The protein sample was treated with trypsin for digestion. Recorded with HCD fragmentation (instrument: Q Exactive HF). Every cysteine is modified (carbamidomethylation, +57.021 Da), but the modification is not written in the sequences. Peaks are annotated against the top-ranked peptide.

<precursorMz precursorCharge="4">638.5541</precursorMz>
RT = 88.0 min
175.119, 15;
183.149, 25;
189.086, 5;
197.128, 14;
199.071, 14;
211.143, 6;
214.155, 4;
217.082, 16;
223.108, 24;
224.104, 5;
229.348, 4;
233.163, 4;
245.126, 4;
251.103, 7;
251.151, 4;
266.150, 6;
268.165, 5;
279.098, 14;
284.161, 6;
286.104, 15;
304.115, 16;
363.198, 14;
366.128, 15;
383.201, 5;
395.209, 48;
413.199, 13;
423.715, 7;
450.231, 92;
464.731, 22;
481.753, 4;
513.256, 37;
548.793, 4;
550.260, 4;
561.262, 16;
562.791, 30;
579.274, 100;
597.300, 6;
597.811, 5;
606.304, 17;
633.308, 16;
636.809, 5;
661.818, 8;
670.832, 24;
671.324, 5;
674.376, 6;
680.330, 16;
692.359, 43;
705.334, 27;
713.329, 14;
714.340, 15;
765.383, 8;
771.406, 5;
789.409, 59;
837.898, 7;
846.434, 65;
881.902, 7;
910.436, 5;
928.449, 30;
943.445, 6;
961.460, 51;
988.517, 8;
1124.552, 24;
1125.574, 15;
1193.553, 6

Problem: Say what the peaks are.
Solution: 175.119 is y1, 183.149 is int(PL-CO), 189.086 is int(ST), 197.128 is int(PV), 199.071 is int(SE-H2O), 211.143 is int(PL), 217.082 is int(SE), 223.108 is int(SY-CO), 245.126 is y2-NH3, 251.103 is int(SY), 251.151 is int(HL), 266.150 is int(PVS-H2O), 268.165 is int(GPL), 279.098 is int(DY), 284.161 is int(PVS), 286.104 is int(SES-H2O), 304.115 is int(SES), 363.198 is y3, 366.128 is int(SYD), 383.201 is b7 2+, 395.209 is y7 2+, 423.715 is y8 2+, 450.231 is y4, 464.731 is b8 2+, 513.256 is b9 2+, 550.260 is int(PSHLD), 561.262 is y5-H2O, 562.791 is b10 2+, 579.274 is y5, 597.300 is b11-H2O 2+, 606.304 is b11 2+, 661.818 is b12-H2O 2+, 670.832 is b12 2+, 692.359 is y6, 705.334 is b13-H2O 2+, 713.329 is int(PSHLDY), 714.340 is b13 2+, 765.383 is b7, 771.406 is y7-H2O, 789.409 is y7, 846.434 is y8, 881.902 is b16 2+, 910.436 is b8-H2O, 928.449 is b8, 943.445 is y9-H2O, 961.460 is y9, 1193.553 is y11-H2O

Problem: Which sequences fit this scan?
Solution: {"KSPSHLDYPVSESYDGPLESTSR": "99%"}

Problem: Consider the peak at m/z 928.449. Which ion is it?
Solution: m/z 928.449, ion b8, the first 8 residues (KSPSHLDY), charge 1+.

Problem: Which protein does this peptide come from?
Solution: 63 kDa sperm flagellar membrane protein (CELE_ZC247.1, G5EBP5), residues 466 to 488.